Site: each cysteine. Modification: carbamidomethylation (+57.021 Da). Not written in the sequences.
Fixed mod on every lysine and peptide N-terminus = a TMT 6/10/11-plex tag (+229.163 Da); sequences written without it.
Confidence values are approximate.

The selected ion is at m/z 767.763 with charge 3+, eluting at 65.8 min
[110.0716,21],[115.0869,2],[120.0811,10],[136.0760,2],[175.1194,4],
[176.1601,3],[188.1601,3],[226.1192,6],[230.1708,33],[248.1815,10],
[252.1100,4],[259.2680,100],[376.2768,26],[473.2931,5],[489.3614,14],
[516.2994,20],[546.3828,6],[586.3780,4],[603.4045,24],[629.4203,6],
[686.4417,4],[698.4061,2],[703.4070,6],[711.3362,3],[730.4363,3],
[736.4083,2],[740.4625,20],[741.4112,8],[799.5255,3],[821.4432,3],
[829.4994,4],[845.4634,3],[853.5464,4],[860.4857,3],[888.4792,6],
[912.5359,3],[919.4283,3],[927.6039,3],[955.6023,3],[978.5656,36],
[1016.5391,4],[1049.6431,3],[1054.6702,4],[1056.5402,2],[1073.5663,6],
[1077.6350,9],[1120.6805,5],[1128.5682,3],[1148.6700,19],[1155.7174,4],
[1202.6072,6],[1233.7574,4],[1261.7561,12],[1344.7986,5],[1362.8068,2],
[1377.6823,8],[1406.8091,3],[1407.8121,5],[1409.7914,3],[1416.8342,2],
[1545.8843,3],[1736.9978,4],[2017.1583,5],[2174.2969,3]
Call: FKEDVALM[Oxidation]AEM[Oxidation]GLK, 0.99
Calculated monoisotopic mass: 2300.2729 Da | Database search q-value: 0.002 | Source protein: Aryl-phospho-beta-D-glucosidase BglC (bglC, P42403) | Residues: 64-77 | Species: Bacillus subtilis | Precursor neutral mass: 2300.267 Da
Ions assigned:
[110.0716,21] none,[115.0869,2] none,[120.0811,10] imm F,[136.0760,2] none,[175.1194,4] none,
[176.1601,3] none,[188.1601,3] none,[226.1192,6] none,[230.1708,33] tag ion,[248.1815,10] none,
[252.1100,4] none,[259.2680,100] none,[376.2768,26] y1+,[473.2931,5] none,[489.3614,14] y2+,
[516.2994,20] none,[546.3828,6] y3+,[586.3780,4] none,[603.4045,24] none,[629.4203,6] y4-CH4SO+,
[686.4417,4] none,[698.4061,2] none,[703.4070,6] none,[711.3362,3] none,[730.4363,3] none,
[736.4083,2] none,[740.4625,20] none,[741.4112,8] none,[799.5255,3] none,[821.4432,3] none,
[829.4994,4] y6-CH4SO+,[845.4634,3] none,[853.5464,4] none,[860.4857,3] none,[888.4792,6] none,
[912.5359,3] none,[919.4283,3] none,[927.6039,3] none,[955.6023,3] none,[978.5656,36] b4+,
[1016.5391,4] none,[1049.6431,3] a5+,[1054.6702,4] none,[1056.5402,2] none,[1073.5663,6] none,
[1077.6350,9] b5+,[1120.6805,5] a6+,[1128.5682,3] none,[1148.6700,19] b6+,[1155.7174,4] none,
[1202.6072,6] none,[1233.7574,4] a7+,[1261.7561,12] b7+,[1344.7986,5] b8-CH4SO+,[1362.8068,2] none,
[1377.6823,8] none,[1406.8091,3] none,[1407.8121,5] none,[1409.7914,3] none,[1416.8342,2] none,
[1545.8843,3] none,[1736.9978,4] none,[2017.1583,5] none,[2174.2969,3] none

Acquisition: The biological source of the sample is Bacillus subtilis PY79. The proteins were cleaved with trypsin. The peptides were measured on Orbitrap Fusion.